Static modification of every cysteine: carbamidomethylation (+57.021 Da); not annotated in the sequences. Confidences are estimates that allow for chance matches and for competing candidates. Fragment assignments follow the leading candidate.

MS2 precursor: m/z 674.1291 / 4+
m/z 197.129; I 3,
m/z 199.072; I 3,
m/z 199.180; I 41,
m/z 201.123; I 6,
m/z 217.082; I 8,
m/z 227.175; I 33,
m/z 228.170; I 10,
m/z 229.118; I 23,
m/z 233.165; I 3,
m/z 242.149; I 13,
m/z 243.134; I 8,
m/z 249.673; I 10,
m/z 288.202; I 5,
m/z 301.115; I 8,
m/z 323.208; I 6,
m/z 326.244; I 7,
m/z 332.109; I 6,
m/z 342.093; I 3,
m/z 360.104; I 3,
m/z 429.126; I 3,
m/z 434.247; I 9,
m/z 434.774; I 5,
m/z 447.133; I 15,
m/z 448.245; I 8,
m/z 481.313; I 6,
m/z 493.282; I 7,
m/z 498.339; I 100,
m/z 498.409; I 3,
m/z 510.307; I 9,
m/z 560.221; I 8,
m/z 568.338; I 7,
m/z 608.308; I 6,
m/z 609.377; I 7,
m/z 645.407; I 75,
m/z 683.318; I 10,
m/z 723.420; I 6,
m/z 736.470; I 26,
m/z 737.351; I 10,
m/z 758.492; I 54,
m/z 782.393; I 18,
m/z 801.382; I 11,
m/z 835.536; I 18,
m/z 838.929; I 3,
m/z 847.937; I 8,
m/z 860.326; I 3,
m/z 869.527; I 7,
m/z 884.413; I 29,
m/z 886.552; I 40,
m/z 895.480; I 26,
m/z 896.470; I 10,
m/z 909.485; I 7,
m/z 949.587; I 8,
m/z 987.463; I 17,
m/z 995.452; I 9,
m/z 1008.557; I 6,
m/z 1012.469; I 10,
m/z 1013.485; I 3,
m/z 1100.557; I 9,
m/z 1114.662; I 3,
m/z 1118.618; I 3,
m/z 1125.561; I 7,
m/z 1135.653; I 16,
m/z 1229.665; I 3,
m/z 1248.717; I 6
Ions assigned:
- 498.339: y4
- 645.407: y5
- 758.492: y6
- 199.180: a2
- 886.552: y7
- 227.175: b2
- 736.470: b7
- 895.480: b17-H2O++
- 229.118: int(DI)
- 835.536: b8
- 1135.653: b11
- 447.133: int(SEDD)
- 242.149: int(IQ)
- 249.673: y4++
- 228.170: int(VK)
- 243.134: int(EL)
- 217.082: int(SE)
- 847.937: b16++
- 949.587: b9
- 301.115: int(NGE)
- 869.527: y7-NH3
- 326.244: b3
- 1248.717: b12
- 201.123: int(LS)
- 323.208: y5++
- 481.313: y4-NH3
- 332.109: int(SED)
- 288.202: y2
- 342.093: int(EDD-H2O)
- 1114.662: y9
- 1118.618: b11-NH3
- 199.072: int(SE-H2O)
- 838.929: b16-H2O++
- 360.104: int(EDD)
Best hit: LIVKPNAVNGELSEDDIQLFPLLR [almost certain, 99%]
Modifications: none; Theoretical neutral mass: 2692.4800 Da; Intensity explained: 71%; Backbone bonds with an ion: 14 of 23; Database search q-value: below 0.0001; Protein's organism: Escherichia coli; Measured neutral mass: 2692.487 Da

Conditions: Sample from Escherichia coli. Sample details: strain: K-12; material: cell pellet; medium: M9 minimal medium with glucose. The proteins were cleaved with trypsin. Data were collected with HCD fragmentation on Q Exactive Plus.